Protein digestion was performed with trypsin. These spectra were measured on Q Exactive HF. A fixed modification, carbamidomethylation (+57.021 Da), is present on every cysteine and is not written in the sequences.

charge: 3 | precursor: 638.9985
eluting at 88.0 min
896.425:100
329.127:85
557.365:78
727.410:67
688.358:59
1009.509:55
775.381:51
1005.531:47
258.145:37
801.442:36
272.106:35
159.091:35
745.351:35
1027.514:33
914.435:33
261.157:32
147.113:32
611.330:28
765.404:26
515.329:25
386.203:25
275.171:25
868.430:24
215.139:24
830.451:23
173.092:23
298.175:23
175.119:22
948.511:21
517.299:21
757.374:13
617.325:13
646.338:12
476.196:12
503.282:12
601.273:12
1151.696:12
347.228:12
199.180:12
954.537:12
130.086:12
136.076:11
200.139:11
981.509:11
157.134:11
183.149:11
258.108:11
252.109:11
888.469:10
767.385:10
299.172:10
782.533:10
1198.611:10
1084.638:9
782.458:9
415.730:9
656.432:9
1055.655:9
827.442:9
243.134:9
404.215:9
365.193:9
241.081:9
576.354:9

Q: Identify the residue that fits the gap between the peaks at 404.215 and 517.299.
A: Observed difference: 113.084. Matching residue: leucine or isoleucine (L/I). Residue mass: 113.084.

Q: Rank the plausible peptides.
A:
1. EALWREELIEEIEQK: 0.98

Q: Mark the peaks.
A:
y1-NH3: 130.09
y1: 147.11
Imm-W: 159.09
a2: 173.09
y2-NH3: 258.15
y2: 275.17
y3-H2O: 386.20
y3: 404.22
y4: 517.30
int(WREE): 601.27
y5: 646.34
y6-H2O: 757.37
b6-H2O: 767.39
y6: 775.38
y7: 888.47
b7-H2O: 896.43
b7: 914.44
b8-H2O: 1009.51
b8: 1027.51

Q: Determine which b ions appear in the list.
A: b7 and b8.

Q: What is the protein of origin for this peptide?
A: Uncharacterized protein (KK1_031193, A0A151RX86), residues 201 to 215.